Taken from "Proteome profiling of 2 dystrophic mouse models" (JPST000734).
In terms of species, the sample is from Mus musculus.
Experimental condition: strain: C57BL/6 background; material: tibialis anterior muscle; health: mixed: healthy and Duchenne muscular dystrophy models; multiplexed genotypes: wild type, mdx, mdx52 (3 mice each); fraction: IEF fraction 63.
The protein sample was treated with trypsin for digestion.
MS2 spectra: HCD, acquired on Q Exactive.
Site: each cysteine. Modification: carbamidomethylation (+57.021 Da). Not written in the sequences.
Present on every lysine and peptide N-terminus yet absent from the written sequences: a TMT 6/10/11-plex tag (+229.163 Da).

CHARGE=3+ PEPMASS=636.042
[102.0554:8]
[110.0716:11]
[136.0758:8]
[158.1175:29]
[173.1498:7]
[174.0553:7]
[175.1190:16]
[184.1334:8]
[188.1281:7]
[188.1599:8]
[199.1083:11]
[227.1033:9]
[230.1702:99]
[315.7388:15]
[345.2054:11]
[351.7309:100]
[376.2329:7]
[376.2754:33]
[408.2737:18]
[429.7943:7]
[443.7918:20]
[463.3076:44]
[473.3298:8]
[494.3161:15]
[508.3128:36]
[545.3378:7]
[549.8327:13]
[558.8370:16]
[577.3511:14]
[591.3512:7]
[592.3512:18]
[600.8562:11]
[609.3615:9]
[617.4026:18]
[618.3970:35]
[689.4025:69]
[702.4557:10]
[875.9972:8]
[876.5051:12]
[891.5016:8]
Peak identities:
102.0554  immonium E
199.1083  TP internal
227.1033  PE internal
230.1702  cleaved tag
345.2054  y4++
351.7309  b2++
376.2754  y1
408.2737  b3++
443.7918  b4++
463.3076  y2
508.3128  b5++
549.8327  b6-H2O++
558.8370  b6++
592.3512  y3
609.3615  b7++
689.4025  y4
702.4557  b2
891.5016  y6
Peptide: KDIAETTPESK
How sure: 99%
Lower-ranked matches: nothing close
Mods: only the fixed ones
Chemical formula: C75[13C]12H147N16[15N]3O27
Share of listed intensity explained: 67%
Protein: Cardiac-enriched FHL2-interacting protein (CEFIP, D3Z1D3)
Protein's organism: Mus musculus
Stretches of unproven order: K1-D2